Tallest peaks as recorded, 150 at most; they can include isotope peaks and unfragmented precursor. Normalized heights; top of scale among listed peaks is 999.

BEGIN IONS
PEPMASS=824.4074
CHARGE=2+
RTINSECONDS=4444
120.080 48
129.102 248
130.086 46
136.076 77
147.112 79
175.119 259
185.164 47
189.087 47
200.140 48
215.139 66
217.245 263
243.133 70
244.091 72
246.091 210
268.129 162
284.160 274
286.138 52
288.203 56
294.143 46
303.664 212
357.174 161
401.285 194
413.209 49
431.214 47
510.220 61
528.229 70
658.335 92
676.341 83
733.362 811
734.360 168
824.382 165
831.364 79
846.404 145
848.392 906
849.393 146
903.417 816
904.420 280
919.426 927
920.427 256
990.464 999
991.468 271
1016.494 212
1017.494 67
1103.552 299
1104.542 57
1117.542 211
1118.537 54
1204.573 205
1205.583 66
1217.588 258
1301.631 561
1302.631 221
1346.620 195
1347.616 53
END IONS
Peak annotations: y1 at 175.119 | y2 at 288.203 | y3 at 401.285 | y5 at 676.341 | y6 at 733.362 | y7 at 848.392 | y8 at 919.426 | y9 at 990.464 | y10 at 1103.552 | y11 at 1217.588 | y12 at 1346.620 | b2 at 189.087 | b4 at 431.214 | b6 at 658.335 | y7-NH3 at 831.364 | b3-H2O at 284.160 | b5-NH3 at 528.229 | internal TI at 215.139 | internal IE at 243.133 | internal EN at 244.091 | internal IEN at 357.174 | y6+i at 734.360 | y7+i at 849.393 | y8+i at 920.427 | y9+i at 991.468 | y12+i at 1347.616
Shortlist:
#1 STIENLAAN(deam)GC(cam)DLIR	0.99
Modified residues: deamidation on N9 and carbamidomethylation on C11 | Molecular formula: C67H114N20O26S | Error: +4.2 ppm | Matched intensity: 59% | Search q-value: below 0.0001 | From protein: Sucrose phosphorylase (gtfA, P10249) | Protein's organism: Streptococcus mutans | Observed mass: 1646.800 Da

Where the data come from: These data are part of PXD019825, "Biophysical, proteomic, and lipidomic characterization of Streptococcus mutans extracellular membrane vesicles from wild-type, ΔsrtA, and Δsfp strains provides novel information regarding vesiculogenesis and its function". The sample comes from Streptococcus mutans serotype C. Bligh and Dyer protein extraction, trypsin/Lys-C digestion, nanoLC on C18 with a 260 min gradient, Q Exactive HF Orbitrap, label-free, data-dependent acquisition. Experimental condition: material: cytoplasmic membrane; medium: Terleckyj defined medium; genotype: wild type. Cleaved with trypsin. Spectrometer: Q Exactive HF.